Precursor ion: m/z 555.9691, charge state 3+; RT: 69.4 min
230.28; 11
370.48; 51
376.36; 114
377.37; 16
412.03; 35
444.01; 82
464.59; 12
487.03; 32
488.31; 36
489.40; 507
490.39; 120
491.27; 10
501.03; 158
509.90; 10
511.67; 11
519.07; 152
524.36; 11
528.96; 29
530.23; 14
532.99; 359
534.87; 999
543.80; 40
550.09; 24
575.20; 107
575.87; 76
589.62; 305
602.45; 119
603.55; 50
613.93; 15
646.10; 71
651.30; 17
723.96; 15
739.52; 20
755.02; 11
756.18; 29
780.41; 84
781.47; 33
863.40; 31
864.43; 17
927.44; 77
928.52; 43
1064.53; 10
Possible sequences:
  (tmt)-EEYEM(ox)HILK(tmt) - 0.99
Molecular formula: C69[13C]8H122N14[15N]2O22S
Theoretical neutral mass: 1664.8849 Da
Share of listed intensity explained: 52%
Backbone bonds with an ion: 6 of 8
Species: Paratrimastix pyriformis
Neutral mass: 1664.885 Da
Stretches of unproven order: E1-E2, Y3-E4
Annotated peaks:
230.28; 11 unknown
370.48; 51 y4 2+
376.36; 114 y1
377.37; 16 y1 isotope
412.03; 35 unknown
444.01; 82 y5 2+
464.59; 12 unknown
487.03; 32 unknown
488.31; 36 b2
489.40; 507 y2
490.39; 120 y2 isotope
491.27; 10 unknown
501.03; 158 unknown
509.90; 10 unknown
511.67; 11 unknown
519.07; 152 unknown
524.36; 11 unknown
528.96; 29 unknown
530.23; 14 unknown
532.99; 359 b6 2+
534.87; 999 unknown
543.80; 40 unknown
550.09; 24 p-H2O 3+
575.20; 107 unknown
575.87; 76 unknown
589.62; 305 b7 2+ or y7 2+
602.45; 119 y3
603.55; 50 y3 isotope
613.93; 15 unknown
646.10; 71 unknown
651.30; 17 unknown
723.96; 15 unknown
739.52; 20 y4
755.02; 11 unknown
756.18; 29 unknown
780.41; 84 b4
781.47; 33 b4 isotope
863.40; 31 unknown
864.43; 17 unknown
927.44; 77 b5
928.52; 43 b5 isotope
1064.53; 10 b6

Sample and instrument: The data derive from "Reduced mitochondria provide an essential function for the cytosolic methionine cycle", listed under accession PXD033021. Species sampled: Paratrimastix pyriformis. Sample conditions: material: cells; tmt channels: differential centrifugation subcellular fractions (LOPIT). Digestion enzyme: trypsin. The mass spectrometer used was Orbitrap Fusion, with CID as the fragmentation method. Low-resolution MS/MS; allow 0.5 m/z on fragment masses.